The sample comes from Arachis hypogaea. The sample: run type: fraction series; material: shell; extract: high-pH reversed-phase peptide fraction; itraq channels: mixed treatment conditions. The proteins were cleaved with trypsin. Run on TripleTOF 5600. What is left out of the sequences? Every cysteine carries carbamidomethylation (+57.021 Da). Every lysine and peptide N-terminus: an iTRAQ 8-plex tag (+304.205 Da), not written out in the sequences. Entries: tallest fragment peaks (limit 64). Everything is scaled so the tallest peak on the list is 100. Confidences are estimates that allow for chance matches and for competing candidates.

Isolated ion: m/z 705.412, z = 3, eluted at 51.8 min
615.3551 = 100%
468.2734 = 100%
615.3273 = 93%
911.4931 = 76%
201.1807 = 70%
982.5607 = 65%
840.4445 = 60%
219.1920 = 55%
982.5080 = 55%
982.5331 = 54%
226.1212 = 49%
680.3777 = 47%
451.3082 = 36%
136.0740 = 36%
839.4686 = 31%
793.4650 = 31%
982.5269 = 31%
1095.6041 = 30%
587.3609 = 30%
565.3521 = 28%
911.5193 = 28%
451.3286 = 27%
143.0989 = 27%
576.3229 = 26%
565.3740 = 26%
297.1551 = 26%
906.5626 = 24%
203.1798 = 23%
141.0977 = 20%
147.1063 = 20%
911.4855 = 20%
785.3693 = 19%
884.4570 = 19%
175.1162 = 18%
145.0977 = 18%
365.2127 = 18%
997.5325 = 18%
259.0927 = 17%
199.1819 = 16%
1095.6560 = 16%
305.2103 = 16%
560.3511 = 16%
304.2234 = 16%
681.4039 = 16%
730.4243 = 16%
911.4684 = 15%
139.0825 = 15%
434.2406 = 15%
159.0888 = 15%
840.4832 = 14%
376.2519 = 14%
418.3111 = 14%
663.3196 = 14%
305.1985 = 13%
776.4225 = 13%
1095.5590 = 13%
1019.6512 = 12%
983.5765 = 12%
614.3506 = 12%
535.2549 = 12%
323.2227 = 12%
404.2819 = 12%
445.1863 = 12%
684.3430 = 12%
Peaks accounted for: 136.0740 (immonium Y); 297.1551 (internal-PQA); 305.2103 (whole tag); 451.3082 (y(1)); 468.2734 (b(1)); 565.3521 (y(2)); 587.3609 (a(2)); 615.3551 (b(2)); 680.3777 (y(3)); 793.4650 (y(4)); 840.4445 (b(4)); 906.5626 (y(5)); 911.4931 (b(5)); 982.5269 (b(6)); 1019.6512 (y(6)); 1095.6041 (b(7))
Candidate: YFPQAAILLLDNK, 0.99
Explained intensity: 37%
Cleavages seen: 11 of 12
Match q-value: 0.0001
Precursor neutral mass: 2113.214 Da
Order not shown by the fragments: P3-Q4